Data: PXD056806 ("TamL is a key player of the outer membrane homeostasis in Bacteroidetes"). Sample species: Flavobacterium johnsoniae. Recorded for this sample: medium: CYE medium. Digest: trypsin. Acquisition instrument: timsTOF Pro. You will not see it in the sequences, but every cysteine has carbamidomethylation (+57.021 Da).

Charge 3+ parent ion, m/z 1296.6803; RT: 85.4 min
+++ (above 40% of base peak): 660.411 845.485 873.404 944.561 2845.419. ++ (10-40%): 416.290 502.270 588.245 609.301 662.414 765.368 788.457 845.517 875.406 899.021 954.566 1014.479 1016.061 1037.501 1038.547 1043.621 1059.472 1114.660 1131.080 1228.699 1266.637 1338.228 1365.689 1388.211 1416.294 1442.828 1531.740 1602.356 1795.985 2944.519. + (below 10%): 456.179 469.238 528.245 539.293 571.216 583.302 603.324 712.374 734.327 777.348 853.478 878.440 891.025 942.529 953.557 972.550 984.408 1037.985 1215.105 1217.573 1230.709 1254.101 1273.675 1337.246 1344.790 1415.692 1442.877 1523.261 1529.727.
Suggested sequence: NENMVTALADGVSNLQISSFPGTVTLNAVVGQPFGVLK, highly likely
Mods: none | Chemical formula: C172H279N45O55S | Calculated mass: 3887.0139 Da | Precursor error: +1.3 ppm | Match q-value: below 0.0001 | From protein: SusC-like TonB-dependent receptor (Fjoh_0403, A5FMY7) | Observed mass: 3887.019 Da | Order not fixed by the main ion series: N1-V5, T6-L8, A9-D10, G11-V12, S13-L15, Q16-S18, P21-V24, T25-L26, P33-F34, G35-K38
Assignments: 416.29 y(4), 571.22 b(5)-NH3, 588.25 b(5), 660.41 y(6), 788.46 y(7), 845.49 y(8), 873.40 b(8), 899.02 y(18)++, 944.56 y(9), 972.55 y(19)++, 1016.06 y(20)++, 1043.62 y(10), 1059.47 b(10), 1114.66 y(11), 1228.70 y(12), 1337.25 y(26)++, 1442.83 y(14), 1529.73 b(15), 2845.42 b(28), 2944.52 b(29)